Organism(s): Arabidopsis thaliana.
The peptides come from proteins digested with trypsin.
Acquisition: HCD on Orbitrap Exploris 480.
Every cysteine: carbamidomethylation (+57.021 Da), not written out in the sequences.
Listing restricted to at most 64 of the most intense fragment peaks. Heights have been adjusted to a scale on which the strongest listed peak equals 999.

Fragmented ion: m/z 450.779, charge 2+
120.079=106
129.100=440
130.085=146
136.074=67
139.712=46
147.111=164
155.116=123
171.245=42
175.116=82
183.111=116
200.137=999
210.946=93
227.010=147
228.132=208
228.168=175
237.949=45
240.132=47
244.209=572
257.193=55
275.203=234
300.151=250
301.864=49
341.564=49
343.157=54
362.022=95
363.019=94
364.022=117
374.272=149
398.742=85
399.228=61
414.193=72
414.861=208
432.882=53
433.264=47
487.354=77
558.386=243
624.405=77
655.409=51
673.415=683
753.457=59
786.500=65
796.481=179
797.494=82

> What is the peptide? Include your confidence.
NLDAIVKK
Confidence: very strong

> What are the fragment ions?
129.100 is y1-H2O; 130.085 is y1-NH3; 147.111 is y1; 200.137 is a2; 228.132 is b2; 228.168 is internal VK; 257.193 is y2-H2O; 275.203 is y2; 300.151 is internal LDA; 343.157 is b3; 374.272 is y3; 414.193 is b4; 487.354 is y4; 558.386 is y5; 655.409 is y6-H2O; 673.415 is y6; 786.500 is y7

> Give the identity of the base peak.
m/z 200.137, ion a2, the first 2 residues (NL), charge 1+, minus CO.